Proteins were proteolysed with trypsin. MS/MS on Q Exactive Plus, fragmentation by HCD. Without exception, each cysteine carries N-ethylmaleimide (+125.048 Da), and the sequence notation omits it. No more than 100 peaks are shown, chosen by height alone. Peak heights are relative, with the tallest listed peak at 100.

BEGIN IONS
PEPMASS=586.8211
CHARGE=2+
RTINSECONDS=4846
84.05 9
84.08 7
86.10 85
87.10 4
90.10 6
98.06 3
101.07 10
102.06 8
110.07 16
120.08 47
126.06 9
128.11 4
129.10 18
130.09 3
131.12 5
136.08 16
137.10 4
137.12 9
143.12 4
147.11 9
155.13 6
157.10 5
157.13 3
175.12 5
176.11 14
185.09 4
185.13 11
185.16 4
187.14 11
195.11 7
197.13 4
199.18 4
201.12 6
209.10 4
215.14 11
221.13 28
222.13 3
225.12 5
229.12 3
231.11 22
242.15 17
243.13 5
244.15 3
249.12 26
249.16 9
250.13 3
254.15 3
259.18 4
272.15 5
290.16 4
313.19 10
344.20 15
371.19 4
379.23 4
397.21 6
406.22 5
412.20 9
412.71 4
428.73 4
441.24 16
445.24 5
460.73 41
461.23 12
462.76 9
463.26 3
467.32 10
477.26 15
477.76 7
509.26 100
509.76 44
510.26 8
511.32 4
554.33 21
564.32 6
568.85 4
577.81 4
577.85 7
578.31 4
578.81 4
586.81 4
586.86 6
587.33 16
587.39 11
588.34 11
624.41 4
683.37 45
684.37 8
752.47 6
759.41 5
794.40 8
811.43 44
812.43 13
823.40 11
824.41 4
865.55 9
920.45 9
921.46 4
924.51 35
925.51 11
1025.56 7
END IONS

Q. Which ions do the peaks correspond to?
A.
- imm(E-H2O), 84.05
- imm(L/I), 86.10
- imm(L/I) M+1, 87.10
- imm(Q), 101.07
- imm(E), 102.06
- imm(F), 120.08
- y1, 185.13
- int. TL-CO, 187.14
- int. TL-H2O, 197.13
- int. TL, 215.14
- a2, 221.13
- a2 M+1, 222.13
- int. EL-H2O, 225.12
- b2-H2O, 231.11
- int. LQ, 242.15
- int. EL, 243.13
- b2, 249.12
- b2 M+1, 250.13
- y2, 313.19
- b3-H2O, 344.20
- int. LQE, 371.19
- y6-H2O++, 397.21
- y6++, 406.22
- y3, 441.24
- y7++, 462.76
- y7++ M+1, 463.26
- y4, 554.33
- precursor-H2O++, 577.81
- precursor-NH3++, 578.31
- precursor-NH3++ M+1, 578.81
- precursor++, 586.81
- y5, 683.37
- y5 M+1, 684.37
- y6-NH3, 794.40
- y6, 811.43
- y6 M+1, 812.43
- y7, 924.51
- y7 M+1, 925.51
- y8, 1025.56

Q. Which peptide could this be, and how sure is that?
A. FTLQELQQR[Label:13C(6)15N(4)] (99%)

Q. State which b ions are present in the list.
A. b2.